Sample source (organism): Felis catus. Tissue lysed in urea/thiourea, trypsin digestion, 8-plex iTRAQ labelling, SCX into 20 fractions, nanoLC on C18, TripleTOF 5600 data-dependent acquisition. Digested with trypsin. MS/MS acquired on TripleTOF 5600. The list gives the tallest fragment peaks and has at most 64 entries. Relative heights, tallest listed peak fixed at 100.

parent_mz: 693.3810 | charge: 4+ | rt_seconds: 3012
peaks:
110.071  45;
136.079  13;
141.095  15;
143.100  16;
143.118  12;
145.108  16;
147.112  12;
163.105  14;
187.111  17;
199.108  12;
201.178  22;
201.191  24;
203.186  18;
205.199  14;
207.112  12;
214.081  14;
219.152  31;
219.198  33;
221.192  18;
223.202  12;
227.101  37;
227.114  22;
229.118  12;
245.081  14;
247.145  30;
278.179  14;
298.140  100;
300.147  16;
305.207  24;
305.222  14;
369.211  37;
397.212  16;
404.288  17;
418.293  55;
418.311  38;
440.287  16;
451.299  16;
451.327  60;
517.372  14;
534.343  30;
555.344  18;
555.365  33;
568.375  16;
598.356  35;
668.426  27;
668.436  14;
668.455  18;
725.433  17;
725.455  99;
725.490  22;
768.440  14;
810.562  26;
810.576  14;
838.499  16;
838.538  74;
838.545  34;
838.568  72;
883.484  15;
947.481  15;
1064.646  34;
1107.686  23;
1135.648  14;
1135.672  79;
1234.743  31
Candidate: [iTRAQ8plex]-LHLGIPEAVFVEDVDSFM[Oxidation]K[iTRAQ8plex]
Est. probability: 0.99
Mods: an iTRAQ 8-plex tag on the N-terminus, oxidation on M18 and an iTRAQ 8-plex tag on K19; Explained intensity: 36%; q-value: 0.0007; Protein: Prefoldin subunit 3 (VBP1, A0ABI7VUC2); Residues: 21-39; Species: Felis catus; Neutral mass: 2769.495 Da; Residues the ladder does not order: P6-E7, F10-V14, D15-F17, M18-K19
Marked peaks:
110.071 imm H
278.179 b2++
298.140 PEA internal
418.293 b1
555.365 b2
598.356 y2
668.436 b3
725.455 b4
838.545 b5
883.484 y5-CH4SO
947.481 y5
1064.646 b7
1107.686 a8
1135.672 b8
1234.743 b9